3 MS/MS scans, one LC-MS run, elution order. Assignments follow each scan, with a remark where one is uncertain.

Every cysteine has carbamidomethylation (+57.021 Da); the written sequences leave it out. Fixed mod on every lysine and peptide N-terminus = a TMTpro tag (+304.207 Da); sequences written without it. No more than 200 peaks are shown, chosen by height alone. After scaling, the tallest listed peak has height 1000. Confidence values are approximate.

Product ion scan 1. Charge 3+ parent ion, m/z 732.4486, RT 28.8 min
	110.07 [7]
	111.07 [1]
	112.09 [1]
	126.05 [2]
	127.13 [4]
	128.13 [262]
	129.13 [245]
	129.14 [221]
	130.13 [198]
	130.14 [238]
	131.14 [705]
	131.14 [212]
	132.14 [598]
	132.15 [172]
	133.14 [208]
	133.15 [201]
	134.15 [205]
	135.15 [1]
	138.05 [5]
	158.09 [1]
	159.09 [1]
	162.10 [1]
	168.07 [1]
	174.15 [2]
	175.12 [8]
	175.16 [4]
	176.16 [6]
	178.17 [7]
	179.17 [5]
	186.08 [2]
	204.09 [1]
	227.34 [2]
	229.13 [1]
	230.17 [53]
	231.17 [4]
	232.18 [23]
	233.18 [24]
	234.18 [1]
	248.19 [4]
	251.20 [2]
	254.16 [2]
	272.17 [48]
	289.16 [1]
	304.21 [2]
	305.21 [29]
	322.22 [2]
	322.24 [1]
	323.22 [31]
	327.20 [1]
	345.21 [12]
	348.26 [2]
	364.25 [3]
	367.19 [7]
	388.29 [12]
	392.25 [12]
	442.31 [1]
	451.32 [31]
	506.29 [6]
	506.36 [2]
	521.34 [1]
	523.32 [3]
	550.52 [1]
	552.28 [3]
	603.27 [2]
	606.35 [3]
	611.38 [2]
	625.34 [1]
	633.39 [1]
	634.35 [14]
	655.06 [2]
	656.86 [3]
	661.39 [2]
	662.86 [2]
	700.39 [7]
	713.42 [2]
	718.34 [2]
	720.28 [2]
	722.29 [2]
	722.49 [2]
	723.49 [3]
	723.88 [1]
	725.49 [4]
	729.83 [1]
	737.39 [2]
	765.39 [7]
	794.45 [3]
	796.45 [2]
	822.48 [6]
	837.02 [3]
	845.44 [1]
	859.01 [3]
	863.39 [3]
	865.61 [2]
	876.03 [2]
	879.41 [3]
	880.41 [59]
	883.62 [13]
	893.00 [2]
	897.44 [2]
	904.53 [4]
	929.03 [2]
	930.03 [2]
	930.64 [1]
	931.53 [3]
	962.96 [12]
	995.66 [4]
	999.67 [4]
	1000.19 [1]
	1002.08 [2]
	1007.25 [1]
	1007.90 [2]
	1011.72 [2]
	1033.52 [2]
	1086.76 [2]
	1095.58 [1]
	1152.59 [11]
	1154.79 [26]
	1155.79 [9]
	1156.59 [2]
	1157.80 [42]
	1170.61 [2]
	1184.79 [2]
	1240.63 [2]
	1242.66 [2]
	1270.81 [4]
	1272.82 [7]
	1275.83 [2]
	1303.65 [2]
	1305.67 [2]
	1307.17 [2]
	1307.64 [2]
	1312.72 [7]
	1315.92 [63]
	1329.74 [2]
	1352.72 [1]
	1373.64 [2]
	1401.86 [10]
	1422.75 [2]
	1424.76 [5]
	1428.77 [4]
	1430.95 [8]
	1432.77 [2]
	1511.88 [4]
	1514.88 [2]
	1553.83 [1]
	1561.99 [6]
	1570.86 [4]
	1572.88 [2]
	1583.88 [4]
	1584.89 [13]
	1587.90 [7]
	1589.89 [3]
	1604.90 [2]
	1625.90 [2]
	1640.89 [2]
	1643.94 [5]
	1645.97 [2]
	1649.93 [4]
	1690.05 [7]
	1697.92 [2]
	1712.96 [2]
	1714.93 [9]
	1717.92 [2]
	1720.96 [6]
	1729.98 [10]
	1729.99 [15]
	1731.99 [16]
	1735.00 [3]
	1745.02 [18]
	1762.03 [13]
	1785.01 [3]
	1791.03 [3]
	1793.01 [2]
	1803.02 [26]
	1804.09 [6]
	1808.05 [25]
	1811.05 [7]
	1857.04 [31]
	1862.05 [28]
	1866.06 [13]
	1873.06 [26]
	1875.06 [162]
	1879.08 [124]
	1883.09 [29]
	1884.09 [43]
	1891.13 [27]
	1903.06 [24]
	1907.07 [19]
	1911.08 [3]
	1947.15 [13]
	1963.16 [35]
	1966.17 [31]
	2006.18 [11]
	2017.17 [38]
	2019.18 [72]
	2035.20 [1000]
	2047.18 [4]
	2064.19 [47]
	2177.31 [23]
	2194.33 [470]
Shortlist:
  SNQMN(deam)KKK, probability 80%
Annotation: 127.13 is reporter | 128.13 is reporter | 129.13 is reporter | 129.14 is reporter | 130.13 is reporter | 130.14 is reporter | 131.14 is reporter | 131.14 is reporter | 132.14 is reporter | 132.15 is reporter | 133.14 is reporter | 133.15 is reporter | 134.15 is reporter | 135.15 is reporter | 305.21 is cleaved tag | 364.25 is a1 | 392.25 is b1 | 442.31 is y2++ | 451.32 is y1 | 506.29 is b2 | 521.34 is y5+++ | 606.35 is a3 | 634.35 is b3 | 656.86 is b6++ | 737.39 is a4 | 765.39 is b4 | 837.02 is y6-NH3++ | 863.39 is b5-NH3 | 865.61 is y2-H2O | 880.41 is b5 | 883.62 is y2 | 1312.72 is b6 | 1315.92 is y3 | 1430.95 is y4 | 1561.99 is y5 | 1690.05 is y6 | 1745.02 is b7 | 1804.09 is y7

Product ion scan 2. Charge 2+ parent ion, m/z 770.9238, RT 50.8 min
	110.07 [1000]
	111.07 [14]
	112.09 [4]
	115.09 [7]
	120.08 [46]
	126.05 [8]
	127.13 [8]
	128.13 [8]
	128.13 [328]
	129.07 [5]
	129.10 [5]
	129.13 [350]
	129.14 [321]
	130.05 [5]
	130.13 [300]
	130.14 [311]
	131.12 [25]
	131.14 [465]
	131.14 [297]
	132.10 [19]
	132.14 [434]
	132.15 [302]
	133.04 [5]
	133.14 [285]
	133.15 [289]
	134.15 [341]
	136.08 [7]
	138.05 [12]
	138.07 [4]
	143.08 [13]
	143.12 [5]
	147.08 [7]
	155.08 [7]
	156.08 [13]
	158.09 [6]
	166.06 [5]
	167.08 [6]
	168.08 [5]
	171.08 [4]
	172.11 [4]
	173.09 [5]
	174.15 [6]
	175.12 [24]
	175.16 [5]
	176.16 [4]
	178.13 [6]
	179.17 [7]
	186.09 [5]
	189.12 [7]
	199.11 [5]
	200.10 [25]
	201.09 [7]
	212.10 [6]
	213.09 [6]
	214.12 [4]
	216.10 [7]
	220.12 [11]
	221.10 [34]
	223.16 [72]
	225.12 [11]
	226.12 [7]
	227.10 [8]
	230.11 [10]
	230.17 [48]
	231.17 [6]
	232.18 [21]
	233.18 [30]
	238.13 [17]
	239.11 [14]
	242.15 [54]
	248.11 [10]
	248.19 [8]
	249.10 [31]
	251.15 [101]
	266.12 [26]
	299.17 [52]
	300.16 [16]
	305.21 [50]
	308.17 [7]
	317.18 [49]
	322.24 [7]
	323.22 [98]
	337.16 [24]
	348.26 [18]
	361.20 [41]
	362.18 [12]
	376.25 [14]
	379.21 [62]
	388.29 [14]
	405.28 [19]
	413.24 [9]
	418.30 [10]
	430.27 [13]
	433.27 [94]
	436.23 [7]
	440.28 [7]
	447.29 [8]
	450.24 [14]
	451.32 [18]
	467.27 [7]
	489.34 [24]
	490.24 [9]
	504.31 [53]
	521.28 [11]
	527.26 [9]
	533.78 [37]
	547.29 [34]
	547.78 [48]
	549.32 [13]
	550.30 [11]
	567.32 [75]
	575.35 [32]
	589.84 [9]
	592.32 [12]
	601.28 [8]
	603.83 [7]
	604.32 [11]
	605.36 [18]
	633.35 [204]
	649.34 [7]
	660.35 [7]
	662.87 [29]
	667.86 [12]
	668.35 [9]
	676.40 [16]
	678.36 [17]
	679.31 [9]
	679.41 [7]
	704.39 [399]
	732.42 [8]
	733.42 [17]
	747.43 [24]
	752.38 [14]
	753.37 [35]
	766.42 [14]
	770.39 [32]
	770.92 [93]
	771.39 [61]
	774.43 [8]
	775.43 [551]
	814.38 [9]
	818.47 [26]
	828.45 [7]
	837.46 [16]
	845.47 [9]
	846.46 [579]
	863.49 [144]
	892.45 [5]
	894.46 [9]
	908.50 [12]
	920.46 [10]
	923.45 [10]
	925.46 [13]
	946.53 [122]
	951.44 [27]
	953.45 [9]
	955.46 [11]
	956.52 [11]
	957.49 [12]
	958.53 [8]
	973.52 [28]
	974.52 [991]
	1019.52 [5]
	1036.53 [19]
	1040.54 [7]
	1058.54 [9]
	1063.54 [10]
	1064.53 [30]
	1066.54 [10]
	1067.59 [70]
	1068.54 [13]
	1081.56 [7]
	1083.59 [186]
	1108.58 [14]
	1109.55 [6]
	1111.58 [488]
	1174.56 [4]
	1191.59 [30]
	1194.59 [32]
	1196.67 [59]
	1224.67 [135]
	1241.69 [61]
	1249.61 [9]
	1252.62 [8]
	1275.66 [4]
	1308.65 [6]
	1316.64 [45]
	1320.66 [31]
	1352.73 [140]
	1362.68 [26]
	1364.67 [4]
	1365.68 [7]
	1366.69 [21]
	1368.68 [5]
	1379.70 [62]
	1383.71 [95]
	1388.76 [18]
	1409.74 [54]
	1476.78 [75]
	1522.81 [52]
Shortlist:
  QAEAAAQHLQGL, probability 99%
Peptide ends: one end was not made by the enzyme
Annotation: 110.07 is imm. H | 111.07 is imm. H isotope | 115.09 is int(AA-CO) | 127.13 is reporter | 128.13 is reporter | 128.13 is reporter | 129.13 is reporter | 129.14 is reporter | 130.13 is reporter | 130.14 is reporter | 131.14 is reporter | 131.14 is reporter | 132.14 is reporter | 132.15 is reporter | 133.14 is reporter | 133.15 is reporter | 134.15 is reporter | 143.08 is int(AA) | 158.09 is int(QG-CO) | 172.11 is int(AQ-CO) | 173.09 is int(AE-CO) | 186.09 is int(QG) | 189.12 is y2 | 200.10 is int(AQ) | 201.09 is int(AE) | 214.12 is int(AAA) | 223.16 is int(HL-CO) | 238.13 is int(QH-CO) | 242.15 is int(LQ) | 251.15 is int(HL) | 266.12 is int(QH) | 299.17 is y3-H2O | 300.16 is y3-NH3 | 305.21 is cleaved tag | 317.18 is y3 | 337.16 is int(AQH) | 379.21 is int(QHL) | 405.28 is a1 | 413.24 is y4-NH3 | 430.27 is y4 | 433.27 is b1 | 436.23 is int(HLQG) | 450.24 is int(AQHL) | 504.31 is b2 | 547.29 is b8-H2O++ | 547.78 is b8-NH3++ | 550.30 is y5-NH3 | 567.32 is y5 | 603.83 is b9-H2O++ | 604.32 is b9-NH3++ | 605.36 is a3 | 633.35 is b3 | 667.86 is b10-H2O++ | 676.40 is a4 | 678.36 is y6-NH3 | 704.39 is b4 | 747.43 is a5 | 766.42 is y7 | 770.92 is precursor++ | 775.43 is b5 | 818.47 is a6 | 828.45 is b6-H2O | 837.46 is y8 | 846.46 is b6 | 908.50 is y9 | 946.53 is a7 | 957.49 is b7-NH3 | 974.52 is b7 | 1019.52 is y10-H2O | 1083.59 is a8 | 1108.58 is y11 | 1111.58 is b8 | 1196.67 is a9 | 1224.67 is b9 | 1352.73 is b10 | 1409.74 is b11

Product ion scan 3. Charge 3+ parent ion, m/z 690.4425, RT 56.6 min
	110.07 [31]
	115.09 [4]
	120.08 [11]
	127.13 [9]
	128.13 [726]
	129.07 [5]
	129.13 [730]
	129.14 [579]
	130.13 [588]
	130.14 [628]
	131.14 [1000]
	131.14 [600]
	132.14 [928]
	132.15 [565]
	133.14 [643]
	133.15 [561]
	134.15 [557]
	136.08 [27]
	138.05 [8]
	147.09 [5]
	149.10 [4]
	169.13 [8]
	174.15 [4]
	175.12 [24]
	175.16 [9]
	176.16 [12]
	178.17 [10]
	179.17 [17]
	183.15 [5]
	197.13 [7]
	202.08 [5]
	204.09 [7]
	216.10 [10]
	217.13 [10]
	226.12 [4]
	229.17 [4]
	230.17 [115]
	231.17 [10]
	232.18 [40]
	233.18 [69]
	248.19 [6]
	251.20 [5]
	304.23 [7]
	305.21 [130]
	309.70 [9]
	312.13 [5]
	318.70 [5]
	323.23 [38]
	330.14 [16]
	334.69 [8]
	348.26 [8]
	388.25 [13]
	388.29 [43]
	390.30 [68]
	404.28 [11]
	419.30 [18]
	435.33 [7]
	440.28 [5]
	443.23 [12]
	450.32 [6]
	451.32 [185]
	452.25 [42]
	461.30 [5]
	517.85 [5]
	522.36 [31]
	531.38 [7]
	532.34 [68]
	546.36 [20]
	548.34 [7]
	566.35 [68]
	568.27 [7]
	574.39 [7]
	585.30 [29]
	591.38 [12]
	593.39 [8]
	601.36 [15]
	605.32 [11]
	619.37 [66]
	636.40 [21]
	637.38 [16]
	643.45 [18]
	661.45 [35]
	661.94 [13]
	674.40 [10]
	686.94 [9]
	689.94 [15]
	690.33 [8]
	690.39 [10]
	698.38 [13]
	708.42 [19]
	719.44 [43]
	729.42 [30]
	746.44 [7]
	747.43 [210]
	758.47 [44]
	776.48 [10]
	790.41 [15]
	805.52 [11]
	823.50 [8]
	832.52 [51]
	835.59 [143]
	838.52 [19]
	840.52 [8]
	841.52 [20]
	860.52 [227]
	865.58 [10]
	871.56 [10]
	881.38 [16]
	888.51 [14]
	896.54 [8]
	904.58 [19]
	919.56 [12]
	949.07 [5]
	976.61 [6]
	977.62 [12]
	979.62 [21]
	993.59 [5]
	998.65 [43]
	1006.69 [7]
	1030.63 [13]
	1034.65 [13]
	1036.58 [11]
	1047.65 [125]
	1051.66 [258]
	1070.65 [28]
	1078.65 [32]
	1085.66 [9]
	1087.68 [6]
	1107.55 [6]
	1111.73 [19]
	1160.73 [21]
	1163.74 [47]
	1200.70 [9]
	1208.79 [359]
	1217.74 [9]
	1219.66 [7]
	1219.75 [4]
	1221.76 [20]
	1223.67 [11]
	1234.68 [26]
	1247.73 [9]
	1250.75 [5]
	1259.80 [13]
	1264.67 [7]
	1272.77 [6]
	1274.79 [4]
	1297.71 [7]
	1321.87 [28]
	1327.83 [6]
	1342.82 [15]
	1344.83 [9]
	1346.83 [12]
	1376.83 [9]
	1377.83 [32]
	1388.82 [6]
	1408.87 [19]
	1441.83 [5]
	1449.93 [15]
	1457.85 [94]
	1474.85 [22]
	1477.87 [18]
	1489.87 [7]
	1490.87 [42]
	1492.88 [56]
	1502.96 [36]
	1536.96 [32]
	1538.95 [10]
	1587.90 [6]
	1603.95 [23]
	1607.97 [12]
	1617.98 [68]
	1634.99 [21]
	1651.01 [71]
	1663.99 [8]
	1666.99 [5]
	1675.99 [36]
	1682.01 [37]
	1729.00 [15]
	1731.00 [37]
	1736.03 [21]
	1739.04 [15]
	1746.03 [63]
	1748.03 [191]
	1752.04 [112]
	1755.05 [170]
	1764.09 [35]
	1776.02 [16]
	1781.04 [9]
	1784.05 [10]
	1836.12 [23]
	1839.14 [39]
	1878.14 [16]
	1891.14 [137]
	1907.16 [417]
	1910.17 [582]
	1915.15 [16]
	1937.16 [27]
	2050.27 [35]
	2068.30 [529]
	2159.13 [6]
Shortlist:
  INSQLPLKDK isolated at M+1, probability 90%
Protein: Dephospho-CoA kinase domain-containing protein (Dcakd, Q6AY55)
Taxon: Rattus norvegicus
Annotation: 127.13 is reporter | 128.13 is reporter | 129.13 is reporter | 129.14 is reporter | 130.13 is reporter | 130.14 is reporter | 131.14 is reporter | 131.14 is reporter | 132.14 is reporter | 132.15 is reporter | 133.14 is reporter | 133.15 is reporter | 134.15 is reporter | 305.21 is cleaved tag | 312.13 is int(NSQ-H2O) | 330.14 is int(NSQ) | 390.30 is a1 | 443.23 is int(NSQL) | 451.32 is y1 | 532.34 is b2 | 548.34 is y2-H2O | 566.35 is y2 | 591.38 is a3 | 601.36 is b3-H2O | 619.37 is b3 | 643.45 is int(PLK) | 719.44 is a4 | 729.42 is b4-H2O | 747.43 is b4 | 758.47 is int(PLKD) | 832.52 is a5 | 860.52 is b5 | 998.65 is y3 | 1034.65 is precursor++ | 1070.65 is b7 | 1111.73 is y4 | 1208.79 is y5 | 1321.87 is y6 | 1449.93 is y7 | 1502.96 is b8 | 1536.96 is y8 | 1617.98 is b9 | 1651.01 is y9 | 2068.30 is precursor

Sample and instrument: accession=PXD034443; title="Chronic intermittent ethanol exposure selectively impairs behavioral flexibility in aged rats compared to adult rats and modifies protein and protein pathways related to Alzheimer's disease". The sample analysed here came from Rattus norvegicus. Conditions of this sample: material: hippocampus; time: aged (70 weeks old at start); tmt mix: ethanol gavage and water gavage rats; fraction: 16. For digestion, trypsin was used. Mass spectrometer: Q Exactive HF.